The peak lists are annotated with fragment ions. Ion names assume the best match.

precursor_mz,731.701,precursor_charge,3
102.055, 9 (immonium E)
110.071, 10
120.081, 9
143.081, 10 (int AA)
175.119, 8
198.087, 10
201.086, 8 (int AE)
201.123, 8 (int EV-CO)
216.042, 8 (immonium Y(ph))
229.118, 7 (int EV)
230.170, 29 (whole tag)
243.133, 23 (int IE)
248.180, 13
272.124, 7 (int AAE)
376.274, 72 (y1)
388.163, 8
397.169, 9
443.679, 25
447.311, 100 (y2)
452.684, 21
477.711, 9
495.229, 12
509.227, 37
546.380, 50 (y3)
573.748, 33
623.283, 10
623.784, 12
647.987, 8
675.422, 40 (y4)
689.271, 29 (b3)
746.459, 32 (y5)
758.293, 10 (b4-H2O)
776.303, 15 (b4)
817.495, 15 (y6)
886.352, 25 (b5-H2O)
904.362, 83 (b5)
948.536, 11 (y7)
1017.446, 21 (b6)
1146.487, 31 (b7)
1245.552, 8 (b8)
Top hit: [TMT6plex]-SY[Phospho]ESQIEVMAAEVAK[TMT6plex]
Certainty: 99%
Mods: a TMT 6/10/11-plex tag on the N-terminus, phosphorylation on Y2 and a TMT 6/10/11-plex tag on K15
Formula: C87[13C]8H156N19[15N]2O33PS
Calculated mass: 2192.0842 Da
Protein match: Structural maintenance of chromosomes protein 2 (SMC2, O95347)
Location: 849-863
Organism: Homo sapiens
Measured neutral mass: 2192.081 Da
Order not fixed by the main ion series: S1-E3

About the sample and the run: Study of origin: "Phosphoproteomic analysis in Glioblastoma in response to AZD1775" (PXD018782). Species: Homo sapiens. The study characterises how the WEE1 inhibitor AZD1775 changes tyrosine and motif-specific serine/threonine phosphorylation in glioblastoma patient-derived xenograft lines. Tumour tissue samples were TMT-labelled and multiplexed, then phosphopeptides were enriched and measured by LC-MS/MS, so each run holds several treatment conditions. Sample conditions: strain: patient-derived xenograft line GBM12; material: glioblastoma xenograft tumour tissue; health: glioblastoma; method: TMT10plex labelling. Cleavage enzyme: trypsin. Frag. method: HCD.